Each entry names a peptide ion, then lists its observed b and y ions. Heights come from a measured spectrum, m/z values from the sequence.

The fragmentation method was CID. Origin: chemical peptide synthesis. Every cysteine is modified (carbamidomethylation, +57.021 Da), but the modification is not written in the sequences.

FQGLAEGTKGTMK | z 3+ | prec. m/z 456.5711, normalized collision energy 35
139.580 (0.1%)(y2²⁺) 147.113 (0.3%)(y1) 218.615 (0.1%)(y4²⁺) 276.134 (11.8%)(b2) 278.153 (0.2%)(y2) 333.156 (1.3%)(b3)
333.186 (1.3%)(y6²⁺) 361.697 (3.3%)(y7²⁺) 379.201 (0.3%)(y3) 426.218 (1.1%)(y8²⁺) 436.222 (1.2%)(y4) 446.240 (1.5%)(b4)
461.737 (0.7%)(y9²⁺) 466.745 (5.0%)(b9²⁺) 495.256 (0.1%)(b10²⁺) 517.277 (0.3%)(b5) 518.279 (2.2%)(y10²⁺) 545.780 (0.5%)(b11²⁺)
546.790 (100.0%)(y11²⁺) 564.317 (0.7%)(y5) 610.819 (7.1%)(y12²⁺) 611.300 (7.1%)(b12²⁺) 646.320 (0.4%)(b6) 665.365 (0.2%)(y6)
703.341 (0.1%)(b7) 722.387 (0.5%)(y7) 804.389 (0.1%)(b8) 851.429 (0.2%)(y8) 922.466 (0.2%)(y9) 932.484 (0.1%)(b9)
989.505 (0.1%)(b10) 1090.553 (0.1%)(b11) 1092.572 (0.1%)(y11)

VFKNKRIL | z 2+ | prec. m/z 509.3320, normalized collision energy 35
245.145 (2.3%)(b4²⁺) 245.186 (2.3%)(y2) 247.144 (7.7%)(b2) 265.195 (0.4%)(y4²⁺) 309.192 (0.2%)(b5²⁺) 322.216 (1.7%)(y5²⁺)
375.239 (2.6%)(b3) 386.264 (91.5%)(y6²⁺) 387.243 (7.1%)(b6²⁺) 401.287 (16.7%)(y3) 443.785 (33.2%)(b7²⁺) 459.798 (100.0%)(y7²⁺)
489.282 (9.5%)(b4) 529.382 (24.9%)(y4) 617.377 (1.8%)(b5) 643.425 (89.0%)(y5) 771.520 (50.4%)(y6) 773.478 (3.8%)(b6)
886.562 (0.5%)(b7) 918.588 (2.4%)(y7)

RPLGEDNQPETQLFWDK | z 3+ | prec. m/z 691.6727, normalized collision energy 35
254.161 (6.7%)(b2) 262.140 (10.5%)(y2) 277.158 (0.3%)(b5²⁺) 298.147 (0.7%)(y4²⁺) 367.245 (6.3%)(b3) 391.693 (11.8%)(b7²⁺)
418.719 (1.5%)(y6²⁺) 424.267 (2.1%)(b4) 448.219 (40.4%)(y3) 455.723 (100.0%)(b8²⁺) 469.243 (4.6%)(y7²⁺) 504.249 (6.2%)(b9²⁺)
533.764 (0.3%)(y8²⁺) 553.309 (9.5%)(b5) 568.770 (23.3%)(b10²⁺) 582.290 (76.0%)(y9²⁺) 595.287 (41.2%)(y4) 619.294 (16.7%)(b11²⁺)
646.320 (6.7%)(y10²⁺) 668.336 (13.0%)(b6) 683.323 (18.8%)(b12²⁺) 703.341 (1.3%)(y11²⁺) 708.372 (17.6%)(y5) 739.865 (47.2%)(b13²⁺)
760.854 (2.4%)(y12²⁺) 782.379 (11.8%)(b7) 813.400 (58.2%)(b14²⁺) 825.376 (1.5%)(y13²⁺) 836.430 (10.8%)(y6) 906.439 (47.7%)(b15²⁺)
910.429 (69.9%)(y15²⁺) 910.438 (69.9%)(b8) 937.478 (19.4%)(y7) 958.955 (0.7%)(y16²⁺) 963.953 (16.3%)(b16²⁺) 1007.490 (0.3%)(b9)
1066.520 (6.3%)(y8) 1136.533 (1.9%)(b10) 1163.573 (62.6%)(y9) 1237.581 (1.6%)(b11) 1291.632 (0.2%)(y10) 1365.639 (0.1%)(b12)
1405.675 (0.1%)(y11) 1478.723 (0.1%)(b13) 1625.792 (0.1%)(b14)

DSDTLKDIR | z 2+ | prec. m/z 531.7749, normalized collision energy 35
175.119 (3.5%)(y1) 203.066 (0.1%)(b2) 266.166 (0.1%)(y4²⁺) 288.203 (92.4%)(y2) 318.093 (0.3%)(b3) 322.708 (0.1%)(y5²⁺)
373.232 (3.2%)(y6²⁺) 388.177 (0.1%)(b7²⁺) 403.230 (2.4%)(y3) 419.141 (1.4%)(b4) 430.745 (1.7%)(y7²⁺) 474.261 (10.3%)(y8²⁺)
644.409 (1.8%)(y5) 660.320 (4.4%)(b6) 745.457 (1.3%)(y6) 775.347 (100.0%)(b7) 860.484 (0.5%)(y7) 888.431 (0.8%)(b8)

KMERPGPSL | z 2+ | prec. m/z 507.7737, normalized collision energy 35
219.134 (0.7%)(y2) 260.143 (3.5%)(b2) 273.147 (0.1%)(b4²⁺) 313.685 (0.5%)(y6²⁺) 316.187 (5.3%)(y3) 321.673 (1.7%)(b5²⁺)
350.184 (0.4%)(b6²⁺) 373.208 (1.6%)(y4) 378.206 (0.7%)(y7²⁺) 389.185 (6.5%)(b3) 398.710 (3.8%)(b7²⁺) 442.226 (14.3%)(b8²⁺)
470.261 (28.6%)(y5) 545.286 (20.4%)(b4) 626.362 (21.4%)(y6) 642.339 (2.3%)(b5) 699.361 (3.5%)(b6) 755.405 (66.7%)(y7)
796.413 (0.3%)(b7) 883.445 (2.2%)(b8) 886.445 (100.0%)(y8)

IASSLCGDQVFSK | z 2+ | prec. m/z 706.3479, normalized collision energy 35
234.145 (9.9%)(y2) 272.160 (4.1%)(b3) 359.193 (6.3%)(b4) 362.187 (0.8%)(y6²⁺) 381.213 (31.7%)(y3) 470.713 (3.6%)(y8²⁺)
472.277 (15.0%)(b5) 480.282 (12.2%)(y4) 527.255 (10.0%)(y9²⁺) 570.771 (3.3%)(y10²⁺) 608.340 (11.1%)(y5) 614.287 (59.1%)(y11²⁺)
632.307 (10.2%)(b6) 649.806 (14.5%)(y12²⁺) 689.329 (8.5%)(b7) 723.367 (8.6%)(y6) 780.389 (48.3%)(y7) 804.356 (9.9%)(b8)
932.414 (5.4%)(b9) 940.419 (100.0%)(y8) 1031.483 (24.1%)(b10) 1053.503 (14.7%)(y9) 1140.535 (16.7%)(y10) 1178.551 (17.5%)(b11)
1227.567 (19.9%)(y11) 1265.583 (4.4%)(b12) 1298.604 (1.9%)(y12)